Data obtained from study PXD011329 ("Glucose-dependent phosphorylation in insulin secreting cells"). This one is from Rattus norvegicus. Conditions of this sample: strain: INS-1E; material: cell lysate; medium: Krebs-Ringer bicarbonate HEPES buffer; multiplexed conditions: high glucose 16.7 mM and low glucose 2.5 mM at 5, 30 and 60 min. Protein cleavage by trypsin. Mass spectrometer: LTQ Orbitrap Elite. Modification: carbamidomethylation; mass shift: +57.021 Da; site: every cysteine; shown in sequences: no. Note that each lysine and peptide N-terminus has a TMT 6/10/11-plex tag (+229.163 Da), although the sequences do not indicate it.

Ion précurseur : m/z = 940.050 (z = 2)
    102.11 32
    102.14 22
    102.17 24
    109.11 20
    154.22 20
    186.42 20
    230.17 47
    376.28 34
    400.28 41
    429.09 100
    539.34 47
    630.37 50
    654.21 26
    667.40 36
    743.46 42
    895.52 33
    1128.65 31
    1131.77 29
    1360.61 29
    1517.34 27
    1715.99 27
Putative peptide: AVTEILQDIQYK
How sure: 99%
Modifications: only the fixed ones
Calculated monoisotopic mass: 1878.0868 Da
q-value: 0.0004
From protein: Carbonic anhydrase-related protein (Ca8, Q5PPN4)
Position in protein: 181-192
Protein's organism: Rattus norvegicus
Observed mass: 1878.085 Da
What each peak is:
  230.17 intact tag
  376.28 y1
  400.28 b2
  539.34 y2
  630.37 b4
  667.40 y3
  743.46 b5
  895.52 y5